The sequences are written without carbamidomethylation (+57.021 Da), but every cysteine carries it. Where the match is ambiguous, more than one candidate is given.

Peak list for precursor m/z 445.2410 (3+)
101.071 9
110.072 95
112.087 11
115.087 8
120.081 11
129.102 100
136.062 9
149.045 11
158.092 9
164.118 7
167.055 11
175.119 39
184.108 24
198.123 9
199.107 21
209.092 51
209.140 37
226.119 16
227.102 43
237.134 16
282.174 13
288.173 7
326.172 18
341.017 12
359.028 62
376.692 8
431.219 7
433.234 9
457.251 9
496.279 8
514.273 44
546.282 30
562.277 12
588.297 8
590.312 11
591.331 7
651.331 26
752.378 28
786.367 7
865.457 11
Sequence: NKPEITHGGPQR
Posterior probability: 0.90
Formula: C56H92N20O18; Precursor error: +8.5 ppm; Bonds covered: 7 of 11; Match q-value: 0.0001; From protein: ribonuclease Z (NCU00232, Q7RZX9); Organism: Neurospora crassa; Order not shown by the fragments: N1-K2, P3-E4, G9-Q11
Peak annotations:
| m/z | ion |
|---|---|
| 175.119 | y1 |
| 457.251 | y4 |
| 514.273 | y5 |
| 651.331 | y6 |
| 326.172 | y6 2+ |
| 752.378 | y7 |
| 376.692 | y7 2+ |
| 865.457 | y8 |
| 433.234 | y8 2+ |
| 546.282 | y10 2+ |
| 158.092 | y1-NH3 |
| 226.119 | b2-NH3 |
| 101.071 | imm(Q) |
| 110.072 | imm(H) |
| 112.087 | imm(R-NH3) |

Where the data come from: Organism(s): Neurospora crassa. Recorded for this sample: strain: FGSC 2489; genotype: wild type; medium: Vogel's salts, pre-grown on 2% sucrose; treatment: glucomannodextrins; dose: 2 mM; time: 2 minute. Proteolysis: trypsin. MS instrument: Q Exactive.